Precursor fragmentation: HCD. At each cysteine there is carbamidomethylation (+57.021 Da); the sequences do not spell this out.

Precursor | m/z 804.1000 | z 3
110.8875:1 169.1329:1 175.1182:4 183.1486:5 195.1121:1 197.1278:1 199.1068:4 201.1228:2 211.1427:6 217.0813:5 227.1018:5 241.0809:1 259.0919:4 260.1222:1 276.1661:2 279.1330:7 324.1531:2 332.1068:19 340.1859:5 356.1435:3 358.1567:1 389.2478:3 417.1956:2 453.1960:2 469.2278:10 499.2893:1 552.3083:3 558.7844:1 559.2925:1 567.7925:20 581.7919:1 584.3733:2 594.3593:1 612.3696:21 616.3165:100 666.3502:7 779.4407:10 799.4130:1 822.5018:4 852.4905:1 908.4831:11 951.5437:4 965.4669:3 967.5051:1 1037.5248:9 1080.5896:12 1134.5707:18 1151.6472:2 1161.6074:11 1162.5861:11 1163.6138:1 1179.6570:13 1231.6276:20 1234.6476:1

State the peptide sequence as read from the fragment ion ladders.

The 3+ precursor at m/z 804.1000 corresponds to a neutral mass of 2409.278 Da.

y series, read from the C-terminus, beginning at water plus a proton (19.018):
y1 175.1182: +156.1004 = R
y2 276.1661: +101.0479 = T
y3 389.2478: +113.0817 = L/I
y4 552.3083: +163.0605 = Y
y5 666.3502: +114.0419 = N
y6 779.4407: +113.0905 = L/I
y7 908.4831: +129.0424 = E
y8 1037.5248: +129.0417 = E
y9 1134.5707: +97.0459 = P
y10 1231.6276: +97.0569 = P
Remainder from the last y ion to MH+: 1178.66 = a gap that this step does not resolve

b-ion series, N-terminus onward, starting at 1.007 (a proton):
b? 499.2893: +498.2820 = a gap that this step does not resolve
b? 612.3696: +113.0803 = L/I
b? 822.5018: +210.1322 = a gap that fits L/I + P (order open)
b? 951.5437: +129.0419 = E
b? 1080.5896: +129.0459 = E
b? 1179.6570: +99.0674 = V

So far the sequence reads <gap 498.2820>L<gap 210.1322>EEVPPEELNYLTR, with masses in place of the unread parts. Any L could be I.

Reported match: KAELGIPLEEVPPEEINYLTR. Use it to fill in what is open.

The gap of 498.2820 is KAELG, calculated 498.280.
The gap of 210.1322 is PL, calculated 210.137.
Peptide mass: 2409.279 Da (calculated).

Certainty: 99%
Labelled peaks: 175.1182 y(1), 276.1661 y(2), 389.2478 y(3), 552.3083 y(4), 666.3502 y(5), 779.4407 y(6), 908.4831 y(7), 1037.5248 y(8), 1134.5707 y(9), 567.7925 y(9)^2+, 1231.6276 y(10), 616.3165 y(10)^2+, 499.2893 b(5), 612.3696 b(6), 822.5018 b(8), 951.5437 b(9), 1080.5896 b(10), 1179.6570 b(11), 558.7844 y(9)-H2O^2+, 594.3593 b(6)-H2O, 584.3733 a(6), 169.1329 int VP-CO, 183.1486 int IP-CO, 195.1121 int PP, 197.1278 int VP, 199.1068 int PE-CO, 211.1427 int IP, 227.1018 int PE, 241.0809 int EE-H2O, 259.0919 int EE, 324.1531 int PPE, 340.1859 int PLE, 356.1435 int PEE, 358.1567 int EEV, 453.1960 int PPEE, 469.2278 int PLEE